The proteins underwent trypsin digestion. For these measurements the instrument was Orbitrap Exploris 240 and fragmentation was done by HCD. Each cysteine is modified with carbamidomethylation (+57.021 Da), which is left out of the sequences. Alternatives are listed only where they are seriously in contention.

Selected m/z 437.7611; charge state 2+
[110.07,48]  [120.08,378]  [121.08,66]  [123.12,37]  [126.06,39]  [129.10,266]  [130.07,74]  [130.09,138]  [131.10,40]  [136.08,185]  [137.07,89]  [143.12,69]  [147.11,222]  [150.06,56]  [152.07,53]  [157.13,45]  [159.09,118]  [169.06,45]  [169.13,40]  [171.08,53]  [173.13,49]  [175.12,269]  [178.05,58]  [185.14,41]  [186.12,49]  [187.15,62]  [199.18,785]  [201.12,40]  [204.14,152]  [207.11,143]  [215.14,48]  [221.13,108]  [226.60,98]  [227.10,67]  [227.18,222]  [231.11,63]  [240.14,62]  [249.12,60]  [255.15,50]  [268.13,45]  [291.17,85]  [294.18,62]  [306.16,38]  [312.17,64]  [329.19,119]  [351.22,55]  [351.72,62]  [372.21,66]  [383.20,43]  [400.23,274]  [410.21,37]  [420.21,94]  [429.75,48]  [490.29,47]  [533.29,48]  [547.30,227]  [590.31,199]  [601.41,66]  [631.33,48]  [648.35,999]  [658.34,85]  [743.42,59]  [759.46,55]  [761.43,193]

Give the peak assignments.
* 175.12 = y1
* 329.19 = y3
* 400.23 = y4
* 547.30 = y5
* 648.35 = y6
* 761.43 = y7
* 227.18 = b2
* 255.15 = y2-NH3
* 312.17 = y3-NH3
* 383.20 = y4-NH3
* 631.33 = y6-NH3
* 743.42 = y7-H2O
* 372.21 = y7-H2O++
* 199.18 = a2
* 187.15 = internal LT-CO
* 215.14 = internal LT
* 221.13 = internal TF-CO
* 231.11 = internal TF-H2O
* 249.12 = internal TF
* 120.08 = imm. F

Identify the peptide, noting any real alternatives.
  LLTFAGPR: secure

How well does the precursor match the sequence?
The calculated m/z comes out at 437.7609, for an error of +0.5 ppm.

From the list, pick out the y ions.
y1, y3, y4, y5, y6 and y7.